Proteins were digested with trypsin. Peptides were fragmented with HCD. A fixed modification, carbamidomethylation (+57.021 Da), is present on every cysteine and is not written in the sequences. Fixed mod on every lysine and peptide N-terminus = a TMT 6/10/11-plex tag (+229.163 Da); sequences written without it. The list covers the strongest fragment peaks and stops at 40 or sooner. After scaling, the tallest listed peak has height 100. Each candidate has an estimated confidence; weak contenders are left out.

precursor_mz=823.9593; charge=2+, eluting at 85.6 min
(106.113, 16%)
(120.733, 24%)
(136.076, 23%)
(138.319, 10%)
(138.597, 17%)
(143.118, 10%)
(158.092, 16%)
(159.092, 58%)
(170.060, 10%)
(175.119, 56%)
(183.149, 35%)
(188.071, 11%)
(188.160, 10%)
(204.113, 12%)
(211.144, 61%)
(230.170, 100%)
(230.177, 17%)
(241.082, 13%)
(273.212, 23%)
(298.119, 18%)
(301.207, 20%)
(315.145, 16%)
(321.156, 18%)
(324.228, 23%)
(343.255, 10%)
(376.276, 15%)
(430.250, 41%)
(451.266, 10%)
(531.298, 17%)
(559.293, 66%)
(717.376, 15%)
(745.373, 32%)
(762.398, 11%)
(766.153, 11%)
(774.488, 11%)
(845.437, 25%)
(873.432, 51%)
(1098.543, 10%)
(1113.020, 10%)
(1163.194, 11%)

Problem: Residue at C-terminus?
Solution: Arginine (R)

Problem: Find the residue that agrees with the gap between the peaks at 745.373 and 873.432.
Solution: Observed 128.059, residue mass 128.059, matched to glutamine (Q).

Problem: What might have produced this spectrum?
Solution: AEEWQPLILYR (prob. 99%)

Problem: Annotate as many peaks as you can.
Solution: 230.17 intact tag; 559.29 b(3); 211.14 int. PL; 159.09 Imm-W; 175.12 y(1); 873.43 b(5); 430.25 b(2); 183.15 int. PL-CO; 745.37 b(4); 845.44 a(5); 273.21 a(1); 136.08 Imm-Y; 324.23 int. PLI; 301.21 b(1); 321.16 y(2)-NH3; 531.30 a(3); 158.09 y(1)-NH3; 315.15 int. WQ; 717.38 a(4); 774.49 y(6); 451.27 y(3)

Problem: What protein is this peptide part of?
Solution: LD34181p (SA1, Q9VM62), residues 1071 to 1081.

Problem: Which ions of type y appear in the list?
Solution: y1, y3 and y6.